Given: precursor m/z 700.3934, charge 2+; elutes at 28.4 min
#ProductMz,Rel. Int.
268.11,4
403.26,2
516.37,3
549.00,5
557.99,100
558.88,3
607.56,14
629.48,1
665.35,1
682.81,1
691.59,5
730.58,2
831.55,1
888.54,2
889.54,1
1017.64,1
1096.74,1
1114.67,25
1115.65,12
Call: VSVPEGTTILNAAK
Estimated confidence: 99%
Calculated mass: 1398.7718 Da | Explained intensity: 96% | Observed mass: 1398.772 Da | Residues the ladder does not order: V1-S2, N11-K14
Interpreted peaks: 268.11 = b3-H2O, 403.26 = y4, 516.37 = y5, 549.00 = y11-H2O^2, 557.99 = y11^2, 607.56 = y12^2, 629.48 = y6, 691.59 = precursor-H2O^2, 831.55 = y8, 888.54 = y9, 889.54 = y9 iso1, 1017.64 = y10, 1096.74 = y11-H2O, 1114.67 = y11, 1115.65 = y11 iso1

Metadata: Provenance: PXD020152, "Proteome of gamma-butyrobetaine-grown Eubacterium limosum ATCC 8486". The sample analysed here came from Eubacterium limosum. Recorded for this sample: strain: ATCC 8486; genome: CP019962.1; material: cells; treatment: gamma-butyrobetaine as growth substrate; dose: 50 mM; medium: defined anaerobic low salt medium. Digested with trypsin. Instrument of acquisition: Orbitrap Fusion. MS2 resolution: low (0.5 m/z tolerance).